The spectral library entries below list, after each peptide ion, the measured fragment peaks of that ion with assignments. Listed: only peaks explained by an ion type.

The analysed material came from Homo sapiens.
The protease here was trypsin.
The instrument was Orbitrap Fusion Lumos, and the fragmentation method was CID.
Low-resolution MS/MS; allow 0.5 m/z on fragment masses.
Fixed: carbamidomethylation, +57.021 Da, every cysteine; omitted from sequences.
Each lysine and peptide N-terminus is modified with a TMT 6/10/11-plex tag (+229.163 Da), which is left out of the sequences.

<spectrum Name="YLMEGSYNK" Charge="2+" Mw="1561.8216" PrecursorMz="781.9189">
<mz_values>365.26 376.33 393.23 473.42 490.33 506.32 637.41 653.34 773.15 797.48 823.48 910.49 926.52 1057.55 1073.60 1170.65 1187.58 1188.57</mz_values>
<intensity_values>83 231 270 62 85 250 251 115 1000 444 60 123 297 442 83 374 190 128</intensity_values>
<ion>"a1" "y1" "b1" "y2-NH3" "y2" "b2" "b3" "y3" "p-H2O++" "y5" "b5" "b6" "y6" "y7" "b7" "y8" "b8" "b8 isotope"</ion>
</spectrum>
Confidence: confident, 99%